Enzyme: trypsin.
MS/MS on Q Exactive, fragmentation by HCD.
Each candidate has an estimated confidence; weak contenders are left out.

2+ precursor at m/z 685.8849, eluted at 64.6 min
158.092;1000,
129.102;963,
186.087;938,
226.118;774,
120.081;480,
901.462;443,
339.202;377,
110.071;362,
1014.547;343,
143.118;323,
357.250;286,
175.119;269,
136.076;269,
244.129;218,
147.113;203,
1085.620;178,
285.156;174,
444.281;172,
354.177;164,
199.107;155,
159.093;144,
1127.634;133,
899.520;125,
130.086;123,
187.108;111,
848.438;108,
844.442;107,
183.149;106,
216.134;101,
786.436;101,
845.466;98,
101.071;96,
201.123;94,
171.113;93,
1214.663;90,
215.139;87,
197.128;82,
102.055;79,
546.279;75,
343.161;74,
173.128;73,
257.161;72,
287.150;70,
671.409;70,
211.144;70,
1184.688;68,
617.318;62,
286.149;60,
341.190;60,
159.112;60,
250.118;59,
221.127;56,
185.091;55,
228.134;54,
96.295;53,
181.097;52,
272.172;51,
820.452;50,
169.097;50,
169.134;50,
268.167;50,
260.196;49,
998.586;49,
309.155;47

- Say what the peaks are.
  175.119 is y1 +R | 546.279 is y4 +GWQ | 617.318 is y5 +A | 844.442 is y8 +GGL | 901.462 is y9 +G | 1014.547 is y10 +L | 1127.634 is y11 +I | 1214.663 is y12 +S | 244.129 is b2 +[+57.0215]-VS | 158.092 is y1-NH3 | 286.149 is y2-NH3 | 226.118 is b2-H2O | 339.202 is b3-H2O | 129.102 is a1 | 216.134 is a2 | 143.118 is internal LG-CO | 171.113 is internal LG | 173.128 is internal SI-CO | 201.123 is internal SI | 228.134 is internal LGG | 285.156 is internal LGGG | 101.071 is imm Q | 159.093 is imm W

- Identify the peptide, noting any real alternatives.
  [+57.0215]-VSILGGGLAGWQR
Match confidence: 0.85
Other candidates: none of these - 0.15